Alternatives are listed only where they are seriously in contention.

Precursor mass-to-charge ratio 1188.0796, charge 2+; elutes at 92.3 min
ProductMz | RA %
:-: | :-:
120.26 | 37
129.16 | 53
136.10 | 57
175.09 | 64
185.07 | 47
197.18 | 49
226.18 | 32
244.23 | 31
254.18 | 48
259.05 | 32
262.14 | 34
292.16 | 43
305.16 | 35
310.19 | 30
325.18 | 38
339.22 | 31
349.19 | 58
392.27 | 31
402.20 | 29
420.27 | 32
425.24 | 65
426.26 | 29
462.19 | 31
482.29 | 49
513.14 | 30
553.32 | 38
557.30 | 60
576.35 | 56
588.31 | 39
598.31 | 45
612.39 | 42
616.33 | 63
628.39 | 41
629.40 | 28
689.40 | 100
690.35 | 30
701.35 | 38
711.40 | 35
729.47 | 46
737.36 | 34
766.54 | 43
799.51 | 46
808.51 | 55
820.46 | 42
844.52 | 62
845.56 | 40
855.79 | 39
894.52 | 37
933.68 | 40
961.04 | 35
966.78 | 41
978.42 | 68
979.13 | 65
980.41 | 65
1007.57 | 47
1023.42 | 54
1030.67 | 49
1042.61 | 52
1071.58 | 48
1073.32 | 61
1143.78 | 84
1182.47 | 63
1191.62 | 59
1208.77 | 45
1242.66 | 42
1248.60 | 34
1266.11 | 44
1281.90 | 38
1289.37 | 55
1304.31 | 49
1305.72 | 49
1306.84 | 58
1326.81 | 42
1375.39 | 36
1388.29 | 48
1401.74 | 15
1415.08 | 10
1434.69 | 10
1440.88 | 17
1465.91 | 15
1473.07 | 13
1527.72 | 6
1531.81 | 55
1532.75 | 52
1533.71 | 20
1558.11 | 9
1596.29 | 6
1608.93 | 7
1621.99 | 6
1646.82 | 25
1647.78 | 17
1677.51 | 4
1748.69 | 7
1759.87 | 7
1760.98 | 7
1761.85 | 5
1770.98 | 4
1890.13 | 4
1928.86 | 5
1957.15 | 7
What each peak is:
* 175.09 = y1
* 262.14 = y2
* 349.19 = y3
* 462.19 = y4
* 576.35 = y5
* 689.40 = y6
* 820.46 = y7
* 933.68 = y8
* 1191.62 = y10
* 1305.72 = y11
* 1434.69 = y12
* 1531.81 = y13
* 766.54 = y13^2
* 1646.82 = y14
* 1759.87 = y15
* 978.42 = y17^2
* 1042.61 = y19^2
* 292.16 = b3
* 420.27 = b5
* 616.33 = b7
* 729.47 = b8
* 844.52 = b9
* 402.20 = b5-18
* 598.31 = b7-18
* 711.40 = b8-18
* 1527.72 = a15
* 120.26 = immonium F
* 690.35 = y6 M+1
* 845.56 = b9 M+1
* 1532.75 = y13 M+1
* 1647.78 = y14 M+1
* 1760.98 = y15 M+1
Putative IDs:
1. SGFAGPVIDPENEELMLNISSR, 0.99
Molecular formula: C102H163N27O36S | Monoisotopic mass: 2374.1475 Da | Intensity explained: 35% | Bond coverage: 16 of 21 | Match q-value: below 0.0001 | Taxon: Mus musculus

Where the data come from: Species: Mus musculus. Sample conditions: strain: TX1072 female embryonic stem cell line or derived clone; material: embryonic stem cell nuclear extract; extract: anti-FLAG immunoprecipitation, on-bead digest. The digestion used trypsin. MS instrument: Orbitrap Fusion | fragmentation: HCD. The fragment scans are low resolution (about ±0.5 m/z).